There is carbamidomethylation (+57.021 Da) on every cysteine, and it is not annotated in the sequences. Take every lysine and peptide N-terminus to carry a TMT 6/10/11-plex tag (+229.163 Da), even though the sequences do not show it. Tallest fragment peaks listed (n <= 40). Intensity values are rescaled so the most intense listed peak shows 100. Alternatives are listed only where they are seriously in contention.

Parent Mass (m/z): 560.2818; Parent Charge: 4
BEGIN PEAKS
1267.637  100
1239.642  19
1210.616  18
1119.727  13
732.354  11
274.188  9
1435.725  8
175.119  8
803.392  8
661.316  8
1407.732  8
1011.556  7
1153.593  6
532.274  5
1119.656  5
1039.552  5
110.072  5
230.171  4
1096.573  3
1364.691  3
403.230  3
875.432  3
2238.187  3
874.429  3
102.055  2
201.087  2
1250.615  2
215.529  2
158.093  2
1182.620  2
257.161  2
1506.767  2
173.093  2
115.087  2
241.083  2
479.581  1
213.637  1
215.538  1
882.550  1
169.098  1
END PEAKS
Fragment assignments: 175.119 = y1; 274.188 = y2; 403.230 = y3; 532.274 = y4; 661.316 = y5; 732.354 = y6; 803.392 = y7; 874.429 = y8; 1039.552 = b8; 1096.573 = b9; 1153.593 = b10; 1210.616 = b11; 1267.637 = b12; 1364.691 = b13; 1435.725 = b14; 1506.767 = b15; 158.093 = y1-NH3; 257.161 = y2-NH3; 1250.615 = b12-NH3; 1011.556 = a8; 1182.620 = a11; 1239.642 = a12; 1407.732 = a14; 169.098 = int. PA; 173.093 = int. AE-CO; 201.087 = int. AE; 102.055 = imm(E); 110.072 = imm(H); 230.171 = intact tag
Leading candidate: TGSRPSSHGGGGPAAAEEEVR
Confidence: 0.99
Elemental formula: C88[13C]4H149N30[15N]O34
Error: -0.3 ppm
Matched intensity: 88%
Backbone bonds with an ion: 13 of 20
From protein: Diacylglycerol O-acyltransferase 1 (DGAT1, O75907)
Location: 12-32
Neutral mass: 2237.098 Da

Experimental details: The sample analysed here came from Homo sapiens. Recorded for this sample: strain: iPSC line with NKX2-1 GFP and SFTPC tdTomato reporters; material: iPSC-derived alveolar epithelial type 2 cells; genotype: doxycycline-inducible KRAS G12D in AAVS1; extract: whole proteome; tmt mix: doxycycline vs vehicle. The proteins underwent trypsin digestion. Instrument of acquisition: Q Exactive HF-X. Fragment m/z values are singly charged equivalents where a charge could be assigned, and as recorded otherwise.